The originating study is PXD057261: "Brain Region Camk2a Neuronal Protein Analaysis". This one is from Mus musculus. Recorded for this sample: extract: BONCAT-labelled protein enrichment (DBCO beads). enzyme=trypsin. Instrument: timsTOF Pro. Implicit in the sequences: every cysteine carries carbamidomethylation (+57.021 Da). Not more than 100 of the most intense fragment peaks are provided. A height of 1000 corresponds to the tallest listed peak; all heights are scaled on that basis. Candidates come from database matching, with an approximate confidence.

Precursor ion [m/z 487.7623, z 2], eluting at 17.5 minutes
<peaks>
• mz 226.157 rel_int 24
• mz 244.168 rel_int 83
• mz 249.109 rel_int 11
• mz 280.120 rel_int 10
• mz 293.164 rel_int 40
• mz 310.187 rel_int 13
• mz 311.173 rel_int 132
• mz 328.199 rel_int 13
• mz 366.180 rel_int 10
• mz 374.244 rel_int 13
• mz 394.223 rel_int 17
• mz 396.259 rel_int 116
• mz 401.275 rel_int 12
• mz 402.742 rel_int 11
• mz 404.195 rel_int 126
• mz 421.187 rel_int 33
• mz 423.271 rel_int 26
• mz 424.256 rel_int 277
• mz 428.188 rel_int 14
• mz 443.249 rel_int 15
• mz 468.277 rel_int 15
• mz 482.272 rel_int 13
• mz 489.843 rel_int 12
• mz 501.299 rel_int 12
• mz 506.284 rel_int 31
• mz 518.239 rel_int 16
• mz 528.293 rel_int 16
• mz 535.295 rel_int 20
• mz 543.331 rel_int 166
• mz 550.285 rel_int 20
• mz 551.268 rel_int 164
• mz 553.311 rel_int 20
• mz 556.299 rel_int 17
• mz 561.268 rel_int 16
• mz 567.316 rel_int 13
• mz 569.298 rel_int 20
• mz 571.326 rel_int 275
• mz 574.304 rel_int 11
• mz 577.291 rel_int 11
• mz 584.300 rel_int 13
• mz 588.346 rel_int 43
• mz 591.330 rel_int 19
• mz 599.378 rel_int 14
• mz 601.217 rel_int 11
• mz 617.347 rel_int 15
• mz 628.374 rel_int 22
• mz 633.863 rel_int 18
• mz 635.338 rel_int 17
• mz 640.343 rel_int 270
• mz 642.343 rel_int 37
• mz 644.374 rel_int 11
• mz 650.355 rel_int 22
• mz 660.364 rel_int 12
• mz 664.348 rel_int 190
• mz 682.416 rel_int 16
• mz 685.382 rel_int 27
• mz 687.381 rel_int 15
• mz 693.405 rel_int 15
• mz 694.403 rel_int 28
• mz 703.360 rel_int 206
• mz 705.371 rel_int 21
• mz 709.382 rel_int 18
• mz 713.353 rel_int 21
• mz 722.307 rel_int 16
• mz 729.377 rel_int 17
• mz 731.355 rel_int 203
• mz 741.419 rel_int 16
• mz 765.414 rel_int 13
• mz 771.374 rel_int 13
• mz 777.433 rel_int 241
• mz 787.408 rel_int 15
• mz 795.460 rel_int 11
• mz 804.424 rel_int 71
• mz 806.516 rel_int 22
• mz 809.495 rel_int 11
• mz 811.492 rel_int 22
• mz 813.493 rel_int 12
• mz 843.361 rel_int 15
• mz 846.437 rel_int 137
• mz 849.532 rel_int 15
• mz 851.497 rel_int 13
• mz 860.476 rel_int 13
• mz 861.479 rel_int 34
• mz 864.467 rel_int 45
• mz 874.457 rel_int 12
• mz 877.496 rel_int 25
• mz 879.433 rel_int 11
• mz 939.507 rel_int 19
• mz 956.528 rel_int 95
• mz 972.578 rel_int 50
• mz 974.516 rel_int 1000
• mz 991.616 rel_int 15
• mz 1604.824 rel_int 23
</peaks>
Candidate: QS[-18.0106]LLFCPK
Est. probability: 45%
Other contenders: none of these - 55%
Precursor neutral mass: 973.510 Da
Ion assignments:
- p, 974.52
- b4, 424.26
- b5, 571.33
- y6, 777.43
- a6, 703.36
- b6, 731.36
- y5, 664.35
- a5, 543.33
- y4, 551.27
- b3, 311.17
- y3, 404.20
- a4, 396.26
- y2, 244.17
- b3-H2O, 293.16
- y2-H2O, 226.16
- b6-H2O, 713.35
- b5-H2O, 553.31
- LLF internal, 374.24